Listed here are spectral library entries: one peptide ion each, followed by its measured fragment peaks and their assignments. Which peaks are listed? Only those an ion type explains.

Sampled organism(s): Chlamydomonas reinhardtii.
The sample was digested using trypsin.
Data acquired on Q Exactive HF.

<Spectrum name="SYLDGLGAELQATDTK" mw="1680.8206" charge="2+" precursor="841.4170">
<moz>129.102 130.086 136.076 147.113 223.108 248.160 251.102 535.267 663.334 905.444 976.496 1033.521</moz>
<relInt>4 2 6 3 20 9 13 19 31 100 27 93</relInt>
<annotation>"y1-H2O" "y1-NH3" "imm(Y)" "y1" "a2" "y2" "b2" "y5" "y6" "y8" "y9" "y10"</annotation>
</Spectrum>
Probability correct: 99%

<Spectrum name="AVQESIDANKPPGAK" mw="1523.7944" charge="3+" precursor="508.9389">
<moz>129.102 143.118 171.113 226.119 240.098 258.108 372.224 449.246 469.277 505.790 549.299 597.371 604.811 613.821 711.416 782.449 880.448 897.479 1097.591 1336.689</moz>
<relInt>7 18 5 5 5 4 12 15 100 6 12 13 6 6 15 32 9 80 39 7</relInt>
<annotation>"y1-H2O" "a2" "b2" "internal PGA" "internal QE-H2O" "internal QE" "y4" "y9(2+)" "y5" "y10(2+)" "y11(2+)" "y6" "y12-H2O(2+)" "y12(2+)" "y7" "y8" "y9-NH3" "y9" "y11" "y13-H2O"</annotation>
</Spectrum>
Probability correct: 99%